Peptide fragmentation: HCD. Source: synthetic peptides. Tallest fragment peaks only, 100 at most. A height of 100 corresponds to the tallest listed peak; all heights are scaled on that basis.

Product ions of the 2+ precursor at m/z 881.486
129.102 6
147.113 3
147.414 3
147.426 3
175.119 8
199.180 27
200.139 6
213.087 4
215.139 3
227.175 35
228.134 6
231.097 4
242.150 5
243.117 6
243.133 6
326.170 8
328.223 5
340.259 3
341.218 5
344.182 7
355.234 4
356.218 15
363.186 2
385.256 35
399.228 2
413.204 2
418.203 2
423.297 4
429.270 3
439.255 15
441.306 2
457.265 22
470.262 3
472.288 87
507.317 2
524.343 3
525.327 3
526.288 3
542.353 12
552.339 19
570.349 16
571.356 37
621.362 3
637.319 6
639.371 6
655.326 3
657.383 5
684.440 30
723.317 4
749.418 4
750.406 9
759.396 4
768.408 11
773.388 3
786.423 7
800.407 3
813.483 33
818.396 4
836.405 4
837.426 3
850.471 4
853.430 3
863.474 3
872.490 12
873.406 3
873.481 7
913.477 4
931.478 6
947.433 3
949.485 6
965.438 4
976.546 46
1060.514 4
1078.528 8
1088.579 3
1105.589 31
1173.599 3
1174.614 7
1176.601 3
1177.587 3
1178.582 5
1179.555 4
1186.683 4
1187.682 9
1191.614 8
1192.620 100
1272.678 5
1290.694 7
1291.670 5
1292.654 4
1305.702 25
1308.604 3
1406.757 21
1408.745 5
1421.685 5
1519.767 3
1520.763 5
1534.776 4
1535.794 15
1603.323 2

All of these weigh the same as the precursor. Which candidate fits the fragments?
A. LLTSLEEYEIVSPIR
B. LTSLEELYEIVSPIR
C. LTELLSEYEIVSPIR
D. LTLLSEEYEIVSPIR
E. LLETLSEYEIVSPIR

LLETLSEYEIVSPIR, labeled E.

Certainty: 0.99
Identified fragments: 1192.620 [y10] | 472.288 [y4] | 976.546 [y8] | 571.356 [y5] | 227.175 [b2] | 385.256 [y3] | 813.483 [y7] | 1105.589 [y9] | 684.440 [y6] | 199.180 [a2] | 1305.702 [y11] | 457.265 [b4] | 1406.757 [y12] | 552.339 [b5-H2O] | 570.349 [b5] | 356.218 [b3] | 439.255 [b4-H2O] | 1535.794 [y13] | 542.353 [a5] | 768.408 [y13 2+] | 1078.528 [b9] | 1191.614 [b10] | 175.119 [y1] | 326.170 [LET-H2O internal] | 344.182 [LET internal] | 786.423 [b7] | 1174.614 [y10-H2O] | 639.371 [b6-H2O] | 931.478 [b8-H2O] | 949.485 [b8] | 243.133 [LE internal] | 1272.678 [b11-H2O] | 657.383 [b6] | 328.223 [a3] | 759.396 [y13-H2O 2+] | 1060.514 [b9-H2O] | 213.087 [ET-H2O internal] | 231.097 [ET internal] | 215.139 [TL internal] | 429.270 [a4] | 1173.599 [b10-H2O]